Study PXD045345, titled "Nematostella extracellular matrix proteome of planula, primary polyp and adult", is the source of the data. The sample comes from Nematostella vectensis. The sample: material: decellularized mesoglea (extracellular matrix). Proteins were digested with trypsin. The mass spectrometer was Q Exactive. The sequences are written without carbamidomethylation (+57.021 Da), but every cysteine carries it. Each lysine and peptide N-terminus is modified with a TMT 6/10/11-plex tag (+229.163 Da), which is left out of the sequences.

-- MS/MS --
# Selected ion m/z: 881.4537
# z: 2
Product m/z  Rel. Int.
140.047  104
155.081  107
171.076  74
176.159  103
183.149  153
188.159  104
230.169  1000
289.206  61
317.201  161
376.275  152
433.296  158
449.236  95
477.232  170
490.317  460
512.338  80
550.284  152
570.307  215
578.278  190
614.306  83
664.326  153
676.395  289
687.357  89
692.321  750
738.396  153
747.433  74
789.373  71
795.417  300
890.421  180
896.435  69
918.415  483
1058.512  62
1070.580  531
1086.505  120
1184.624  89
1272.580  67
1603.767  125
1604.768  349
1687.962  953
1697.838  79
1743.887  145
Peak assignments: {"376.275": "y1", "433.296": "y2", "490.317": "y3", "676.395": "y4", "747.433": "y5", "1070.580": "y8", "1184.624": "y9", "317.201": "b1", "477.232": "b2", "578.278": "b3", "692.321": "b4", "789.373": "b5", "918.415": "b6", "1086.505": "b8", "1272.580": "b9", "289.206": "a1", "449.236": "a2", "550.284": "a3", "664.326": "a4", "890.421": "a6", "1058.512": "a8", "230.169": "intact tag"}
Likeliest peptide: SCTNPEPAWGGK
Reliability: 99%
Share of listed intensity explained: 62%
Bonds covered: 11 of 11
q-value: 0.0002
Protein match: Uncharacterized protein (NEMVEDRAFT_v1g121670, A7SKJ0)
Protein positions: 28-39
Precursor neutral mass: 1760.893 Da
Order taken from the database: none